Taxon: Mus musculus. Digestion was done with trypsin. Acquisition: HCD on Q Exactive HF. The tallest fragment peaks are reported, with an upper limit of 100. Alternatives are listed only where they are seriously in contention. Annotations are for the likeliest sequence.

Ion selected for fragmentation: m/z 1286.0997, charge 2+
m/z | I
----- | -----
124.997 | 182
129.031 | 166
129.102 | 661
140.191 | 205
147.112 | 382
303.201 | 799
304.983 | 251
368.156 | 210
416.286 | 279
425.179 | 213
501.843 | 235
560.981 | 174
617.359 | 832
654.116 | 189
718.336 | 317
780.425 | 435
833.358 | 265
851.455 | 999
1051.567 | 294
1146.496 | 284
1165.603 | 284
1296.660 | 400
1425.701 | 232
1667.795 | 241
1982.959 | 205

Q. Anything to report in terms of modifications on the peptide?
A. Nope.

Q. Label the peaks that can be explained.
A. 129.10: y1-H2O+; 147.11: y1+; 303.20: y3+; 416.29: y4+; 617.36: y6+; 718.34: b8+; 780.43: y7+; 833.36: b9+; 851.46: y8+; 1051.57: y10+; 1146.50: b12+; 1165.60: y11+; 1296.66: y12+; 1425.70: y13+; 1667.80: y15+

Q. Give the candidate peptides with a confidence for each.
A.
1. GGTTSGKEDANQEMNSLAYSNLGVK	almost certain, 99%